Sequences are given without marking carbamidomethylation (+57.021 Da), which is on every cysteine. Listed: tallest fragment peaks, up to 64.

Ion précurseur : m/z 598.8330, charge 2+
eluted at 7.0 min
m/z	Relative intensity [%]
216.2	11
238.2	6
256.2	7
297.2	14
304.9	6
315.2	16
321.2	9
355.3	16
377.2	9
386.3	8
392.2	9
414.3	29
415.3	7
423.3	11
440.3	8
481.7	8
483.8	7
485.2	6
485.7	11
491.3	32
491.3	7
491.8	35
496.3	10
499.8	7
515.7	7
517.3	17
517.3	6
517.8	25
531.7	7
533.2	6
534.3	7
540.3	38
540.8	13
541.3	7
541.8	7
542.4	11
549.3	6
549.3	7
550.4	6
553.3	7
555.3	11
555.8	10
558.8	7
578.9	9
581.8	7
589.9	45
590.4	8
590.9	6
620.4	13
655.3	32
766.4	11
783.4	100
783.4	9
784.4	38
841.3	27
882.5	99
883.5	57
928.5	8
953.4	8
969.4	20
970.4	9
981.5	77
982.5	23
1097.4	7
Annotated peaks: 540.3 (y4) | 655.3 (y5 +D) | 783.4 (y6 +K) | 392.2 (y6(2+)) | 882.5 (y7 +V) | 981.5 (y8 +V) | 491.3 (y8(2+)) | 555.3 (y9(2+) +K) | 216.2 (b2 +SK) | 315.2 (b3 +V) | 414.3 (b4 +V) | 542.4 (b5 +K) | 321.2 (y2-NH3) | 766.4 (y6-NH3) | 297.2 (b3-H2O) | 386.3 (a4) | 589.9 (parent-H2O(2+)) | 415.3 (b4 M+1) | 883.5 (y7 M+1) | 982.5 (y8 M+1)
Putative peptide: SKVVKDTTRY
Posterior probability: 99%
Modifications: none
Molecular formula: C52H89N15O17
Precursor mass error: -3.9 ppm
Cleavages seen: 6 of 9
Source protein: V-type proton ATPase subunit E 1 (ATP6V1E1, P36543)
Protein positions: 103-112
Protein's organism: Homo sapiens

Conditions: This sample is of Homo sapiens origin. Proteogenomic atlas of the healthy human neural retina, combining long-read RNA sequencing, whole-genome sequencing and shotgun proteomics to find novel transcript and protein isoforms. Neural retina from three donors without visual impairment was digested with several proteases to maximise coverage and searched against a custom database of predicted novel open reading frames. Recorded for this sample: material: neural retina; clinical group: healthy (no visual impairment). Digested with chymotrypsin. Note that the instrument was timsTOF Pro 2. Fragment m/z values are accurate only to about 0.5.